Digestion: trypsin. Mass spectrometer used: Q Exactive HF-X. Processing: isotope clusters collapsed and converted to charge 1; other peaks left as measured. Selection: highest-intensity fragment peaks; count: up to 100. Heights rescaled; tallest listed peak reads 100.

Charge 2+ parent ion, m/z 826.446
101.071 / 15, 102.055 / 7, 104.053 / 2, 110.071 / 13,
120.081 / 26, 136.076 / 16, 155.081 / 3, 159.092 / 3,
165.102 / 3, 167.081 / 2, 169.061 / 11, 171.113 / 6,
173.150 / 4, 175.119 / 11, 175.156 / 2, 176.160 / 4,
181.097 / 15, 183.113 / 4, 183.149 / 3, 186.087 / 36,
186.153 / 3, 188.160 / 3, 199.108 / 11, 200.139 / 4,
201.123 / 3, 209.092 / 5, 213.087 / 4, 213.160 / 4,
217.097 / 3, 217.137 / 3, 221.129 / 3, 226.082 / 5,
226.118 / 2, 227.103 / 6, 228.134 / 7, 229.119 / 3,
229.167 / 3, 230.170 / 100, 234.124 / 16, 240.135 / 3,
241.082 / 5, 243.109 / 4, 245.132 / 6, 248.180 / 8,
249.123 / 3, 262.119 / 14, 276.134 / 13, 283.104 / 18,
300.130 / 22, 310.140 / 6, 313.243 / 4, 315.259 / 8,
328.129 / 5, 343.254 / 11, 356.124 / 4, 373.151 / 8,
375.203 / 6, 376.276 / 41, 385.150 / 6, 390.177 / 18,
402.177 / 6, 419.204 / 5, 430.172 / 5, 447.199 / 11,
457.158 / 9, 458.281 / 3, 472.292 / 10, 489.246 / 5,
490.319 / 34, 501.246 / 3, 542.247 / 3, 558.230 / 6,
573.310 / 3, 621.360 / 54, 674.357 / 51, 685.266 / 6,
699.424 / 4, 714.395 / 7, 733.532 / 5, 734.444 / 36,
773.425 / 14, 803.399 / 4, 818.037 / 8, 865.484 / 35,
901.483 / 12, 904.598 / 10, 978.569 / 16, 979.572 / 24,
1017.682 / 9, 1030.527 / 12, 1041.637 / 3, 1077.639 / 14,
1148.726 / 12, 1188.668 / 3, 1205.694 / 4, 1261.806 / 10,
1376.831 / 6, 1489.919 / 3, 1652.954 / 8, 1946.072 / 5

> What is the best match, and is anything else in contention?
1) GQNFQVLMIMNK[TMT6plex] (0.99)

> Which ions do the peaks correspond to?
m/z 101.071: imm. Q
m/z 104.053: imm. M
m/z 120.081: imm. F
m/z 169.061: b2-NH3
m/z 186.087: b2
m/z 230.170: intact tag
m/z 283.104: b3-NH3
m/z 300.130: b3
m/z 375.203: int FQV
m/z 376.276: y1
m/z 390.177: int QNF
m/z 419.204: a4
m/z 430.172: b4-NH3
m/z 447.199: b4
m/z 489.246: int NFQV
m/z 490.319: y2
m/z 558.230: b5-NH3
m/z 621.360: y3
m/z 734.444: y4
m/z 865.484: y5
m/z 978.569: y6
m/z 1077.639: y7
m/z 1188.668: y8-NH3
m/z 1205.694: y8

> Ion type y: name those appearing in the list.
y1, y2, y3, y4, y5, y6, y7 and y8.

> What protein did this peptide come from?
Protein-glutamine gamma-glutamyltransferase E (TGM3, Q08188), residues 35 to 46.

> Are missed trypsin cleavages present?
Zero.